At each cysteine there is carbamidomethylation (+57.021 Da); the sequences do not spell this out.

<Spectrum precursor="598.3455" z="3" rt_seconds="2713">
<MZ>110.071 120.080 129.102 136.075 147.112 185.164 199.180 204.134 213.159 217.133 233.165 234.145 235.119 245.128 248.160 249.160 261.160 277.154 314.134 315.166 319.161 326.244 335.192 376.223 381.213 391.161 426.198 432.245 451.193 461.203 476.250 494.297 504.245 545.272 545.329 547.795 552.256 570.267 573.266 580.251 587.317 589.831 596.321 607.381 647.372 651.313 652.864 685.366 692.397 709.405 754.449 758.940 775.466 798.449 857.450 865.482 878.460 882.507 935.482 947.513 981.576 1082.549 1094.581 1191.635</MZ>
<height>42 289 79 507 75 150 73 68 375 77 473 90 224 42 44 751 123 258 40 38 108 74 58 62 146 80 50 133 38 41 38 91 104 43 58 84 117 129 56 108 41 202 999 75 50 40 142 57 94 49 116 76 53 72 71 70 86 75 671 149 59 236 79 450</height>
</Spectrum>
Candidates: {"YIVLIPFGDKVNVSTK": "confident"}
Chemical formula: C85H137N19O23
Theoretical neutral mass: 1792.0135 Da
Precursor error: +0.7 ppm
Share of listed intensity explained: 54%
Bond coverage: 11 of 15
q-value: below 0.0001
Observed mass: 1792.015 Da
Order not fixed by the main ion series: Y1-I2, G8-D9, V11-V13
Fragment assignments: y11^2+ at 596.321, a2 at 249.160, immonium Y at 136.075, y11 at 1191.635, internal IV at 213.159, immonium F at 120.080, b2 at 277.154, internal IV-28 at 185.164, y9 at 947.513, y12^2+ at 652.864, y10^2+ at 547.795, y1-18 at 129.102, y10 at 1094.581, internal PF-28 at 217.133, y14^2+ at 758.940, y1 at 147.112, internal IVL at 326.244, b3 at 376.223, y3 at 335.192, y7 at 775.466, y6 at 647.372, y13^2+ at 709.405, y2 at 248.160, internal PFGDK at 545.272, internal PF at 245.128, y11-18^2+ at 587.317
Probably co-isolated: IFGGEFIIDGK, charge 2, m/z 598.32; its peaks: y2 at 204.134, b2 at 261.160, y3 at 319.161, y4 at 432.245, b5 at 504.245, y5 at 545.329, b6 at 651.313, y6 at 692.397, y8 at 878.460, y9 at 935.482, y10 at 1082.549

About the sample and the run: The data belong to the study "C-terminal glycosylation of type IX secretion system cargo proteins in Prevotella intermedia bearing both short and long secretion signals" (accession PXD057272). Sample species: Prevotella intermedia ATCC 25611 = DSM 20706. Conditions of this sample: strain: ATCC 25611; medium: brain-heart infusion and tryptic soy broth with hemin, vitamin K and cysteine; time: 24 h growth. Digestion of the proteins employed trypsin. For these measurements the instrument was Orbitrap Fusion Lumos.